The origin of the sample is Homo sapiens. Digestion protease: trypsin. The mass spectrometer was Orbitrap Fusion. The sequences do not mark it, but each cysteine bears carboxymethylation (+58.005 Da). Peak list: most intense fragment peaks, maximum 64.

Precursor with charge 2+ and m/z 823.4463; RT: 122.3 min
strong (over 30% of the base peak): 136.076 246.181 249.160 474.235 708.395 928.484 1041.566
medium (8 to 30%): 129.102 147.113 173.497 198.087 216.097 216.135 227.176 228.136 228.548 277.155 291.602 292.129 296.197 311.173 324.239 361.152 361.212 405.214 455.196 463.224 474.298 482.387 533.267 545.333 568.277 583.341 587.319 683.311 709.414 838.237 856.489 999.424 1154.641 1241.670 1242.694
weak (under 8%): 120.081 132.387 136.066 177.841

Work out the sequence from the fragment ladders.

Precursor neutral mass is 1644.878 Da (m/z 823.4463, charge state 2+).

y series from the C-terminal end, starting value H2O + H+ (19.018):
y1 147.113: +128.095 = K
y2 246.181: +99.068 = V
y3 361.212: +115.031 = D
y4 474.298: +113.086 = L/I
y5 545.333: +71.035 = A
y6 708.395: +163.062 = Y
y8 928.484: +220.089 = possibly G + Y (order not shown)
y9 1041.566: +113.082 = L/I
y10 1154.641: +113.075 = L/I
y11 1241.670: +87.029 = S
From the last y ion up to MH+: 404.22 = a gap of unknown composition

Reading the b ions from the N-terminus, with a proton (1.007) as the start:
b2 277.155: +276.148 = possibly L/I + Y (order not shown)
b3 405.214: +128.059 = Q

These steps get as far as [276.148 Da]QSLL[220.089 Da]YALDVK, leaving the gaps open. L is written for L/I.

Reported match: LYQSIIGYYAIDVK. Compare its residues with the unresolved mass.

Gap 276.148 -> LY (276.147)
Gap 220.089 -> GY (220.085)
Peptide mass: 1644.876 Da (calculated).

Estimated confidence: very high
Peak identities: 1041.566 is y(9)+, 928.484 is y(8)+, 136.076 is immonium Y, 249.160 is a(2)+, 474.235 is b(4)-H2O+, 708.395 is y(6)+, 246.181 is y(2)+, 361.212 is y(3)+, 1241.670 is y(11)+, 405.214 is b(3)+, 292.129 is internal YQ, 455.196 is internal GYYA, 277.155 is b(2)+, 545.333 is y(5)+, 474.298 is y(4)+, 129.102 is y(1)-H2O+, 587.319 is b(5)-H2O+, 1154.641 is y(10)+, 198.087 is internal QS-H2O, 147.113 is y(1)+, 216.097 is internal QS, 227.176 is internal II